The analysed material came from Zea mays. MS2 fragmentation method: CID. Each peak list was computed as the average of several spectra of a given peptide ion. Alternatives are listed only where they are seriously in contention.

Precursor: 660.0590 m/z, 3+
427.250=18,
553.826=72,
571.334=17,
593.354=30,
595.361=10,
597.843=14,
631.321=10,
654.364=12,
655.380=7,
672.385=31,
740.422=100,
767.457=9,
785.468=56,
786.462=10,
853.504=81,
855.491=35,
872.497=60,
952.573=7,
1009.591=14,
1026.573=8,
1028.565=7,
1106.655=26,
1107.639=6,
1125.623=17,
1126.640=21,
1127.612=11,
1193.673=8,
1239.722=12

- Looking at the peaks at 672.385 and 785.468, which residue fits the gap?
  The residue matching the gap of 113.083 is leucine or isoleucine (L/I), residue mass 113.084.

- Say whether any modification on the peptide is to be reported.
  Yes; deamidation on N4.

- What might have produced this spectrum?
  KITN(deam)LTLSPGVIFGYLLK
P(correct): 99%

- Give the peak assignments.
  427.250 y7 2+ | 553.826 y10 2+ | 571.334 b5 | 593.354 y5 | 654.364 p-NH3 3+ | 672.385 b6 | 740.422 y6 | 767.457 b7-H2O | 785.468 b7 | 786.462 b7 iso1 | 853.504 y7 | 872.497 b8 | 952.573 y8 | 1009.591 y9 | 1026.573 b10 | 1106.655 y10 | 1107.639 b11-H2O | 1125.623 b11 | 1126.640 b11 iso1 | 1193.673 y11

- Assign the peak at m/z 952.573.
  The ion observed at m/z 952.573 is y8. It represents the last 8 residues (VIFGYLLK), charge 1+.